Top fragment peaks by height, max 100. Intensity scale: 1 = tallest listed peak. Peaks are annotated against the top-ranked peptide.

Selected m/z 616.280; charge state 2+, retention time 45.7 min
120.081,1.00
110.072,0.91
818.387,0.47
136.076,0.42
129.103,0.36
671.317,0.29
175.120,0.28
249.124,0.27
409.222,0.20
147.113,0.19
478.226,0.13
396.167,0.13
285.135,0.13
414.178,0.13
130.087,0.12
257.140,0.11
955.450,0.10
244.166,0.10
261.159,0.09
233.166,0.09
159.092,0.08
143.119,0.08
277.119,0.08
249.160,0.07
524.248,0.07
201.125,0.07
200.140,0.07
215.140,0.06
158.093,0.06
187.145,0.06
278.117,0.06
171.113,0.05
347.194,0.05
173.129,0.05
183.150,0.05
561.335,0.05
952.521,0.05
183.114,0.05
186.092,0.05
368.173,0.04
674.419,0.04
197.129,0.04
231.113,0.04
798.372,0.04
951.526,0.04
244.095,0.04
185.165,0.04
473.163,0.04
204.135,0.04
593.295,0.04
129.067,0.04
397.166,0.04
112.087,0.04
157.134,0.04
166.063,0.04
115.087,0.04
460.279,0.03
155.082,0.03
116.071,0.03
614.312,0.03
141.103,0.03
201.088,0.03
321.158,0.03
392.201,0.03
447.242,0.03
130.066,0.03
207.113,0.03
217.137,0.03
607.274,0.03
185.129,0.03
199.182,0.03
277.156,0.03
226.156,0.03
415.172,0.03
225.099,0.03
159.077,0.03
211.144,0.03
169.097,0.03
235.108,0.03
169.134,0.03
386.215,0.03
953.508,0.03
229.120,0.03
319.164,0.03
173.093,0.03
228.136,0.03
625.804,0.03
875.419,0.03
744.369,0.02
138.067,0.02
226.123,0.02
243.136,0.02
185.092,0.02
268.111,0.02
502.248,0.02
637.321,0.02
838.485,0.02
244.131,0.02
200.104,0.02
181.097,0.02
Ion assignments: 175.120 [y1+ +R], 409.222 [y3+ +AY], 524.248 [y4+ +D], 671.317 [y5+ +F], 818.387 [y6+ +F], 955.450 [y7+ +H], 478.226 [y7++], 277.119 [b2+ +EF], 414.178 [b3+ +H], 158.093 [y1-NH3+], 321.158 [y2-NH3+], 396.167 [b3-H2O+], 249.124 [a2+], 607.274 [parent-H2O++], 207.113 [int AY-CO], 235.108 [int AY], 257.140 [int FH-CO], 285.135 [int FH], 110.072 [imm H], 112.087 [imm R-NH3], 120.081 [imm F], 136.076 [imm Y]
Potential peptides:
  EFHFFDAYR (confidence 99%)
PTMs: none | Molecular formula: C60H74N14O15 | Theoretical neutral mass: 1230.5458 Da | Explained intensity: 58% | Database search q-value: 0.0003 | Neutral mass: 1230.545 Da | Residues whose order the peaks leave open: E1-F2, A7-Y8

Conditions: The peptides come from proteins digested with trypsin. The experiment used HCD for fragmentation.